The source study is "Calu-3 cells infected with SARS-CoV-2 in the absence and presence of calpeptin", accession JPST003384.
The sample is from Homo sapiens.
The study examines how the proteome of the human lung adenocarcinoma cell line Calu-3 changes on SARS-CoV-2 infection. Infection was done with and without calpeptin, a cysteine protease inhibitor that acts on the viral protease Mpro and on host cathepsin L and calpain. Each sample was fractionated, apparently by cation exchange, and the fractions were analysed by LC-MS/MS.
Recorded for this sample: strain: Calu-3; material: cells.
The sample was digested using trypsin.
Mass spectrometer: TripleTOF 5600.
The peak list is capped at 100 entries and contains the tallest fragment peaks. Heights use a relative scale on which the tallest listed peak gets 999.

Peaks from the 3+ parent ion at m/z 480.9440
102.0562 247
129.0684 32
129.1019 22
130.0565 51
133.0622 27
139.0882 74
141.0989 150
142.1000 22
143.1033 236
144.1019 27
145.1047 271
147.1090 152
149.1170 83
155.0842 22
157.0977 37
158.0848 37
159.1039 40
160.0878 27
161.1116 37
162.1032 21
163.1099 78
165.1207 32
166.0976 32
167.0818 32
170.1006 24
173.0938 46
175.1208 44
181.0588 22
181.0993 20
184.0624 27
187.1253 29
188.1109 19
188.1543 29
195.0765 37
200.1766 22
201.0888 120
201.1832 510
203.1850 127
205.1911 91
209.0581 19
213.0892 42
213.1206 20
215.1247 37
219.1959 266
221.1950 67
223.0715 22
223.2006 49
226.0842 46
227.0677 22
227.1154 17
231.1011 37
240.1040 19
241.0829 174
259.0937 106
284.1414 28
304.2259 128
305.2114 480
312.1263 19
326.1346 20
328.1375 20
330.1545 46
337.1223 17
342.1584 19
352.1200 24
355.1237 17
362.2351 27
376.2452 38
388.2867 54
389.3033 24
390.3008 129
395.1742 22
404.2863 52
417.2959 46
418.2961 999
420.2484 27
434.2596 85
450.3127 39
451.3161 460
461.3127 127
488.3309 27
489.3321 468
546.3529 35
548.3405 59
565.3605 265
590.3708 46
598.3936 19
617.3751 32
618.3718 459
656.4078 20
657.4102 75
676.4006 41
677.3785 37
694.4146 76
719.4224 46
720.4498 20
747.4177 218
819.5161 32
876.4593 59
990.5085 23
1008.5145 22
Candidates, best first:
#1 (itraq8)-LAEEENK(itraq8) - 99%
Chemical formula: C48[13C]14H105N15[15N]2O21
Theoretical neutral mass: 1439.8081 Da
Precursor mass error: +1.4 ppm
Cleavages seen: 6 of 6
Taxon: Homo sapiens
Precursor neutral mass: 1439.810 Da
Stretches of unproven order: none
Fragment annotation: 451.3161 = y(1) +K(itraq8), 565.3605 = y(2) +N, 418.2961 = b(1) +(itraq8)-L, 489.3321 = b(2) +A, 618.3718 = b(3) +E, 747.4177 = b(4) +E, 876.4593 = b(5) +E, 990.5085 = b(6) +N, 548.3405 = y(2)-NH3, 676.4006 = y(3)-H2O, 677.3785 = y(3)-NH3, 390.3008 = a(1), 719.4224 = a(4), 102.0562 = immonium E, 305.2114 = whole tag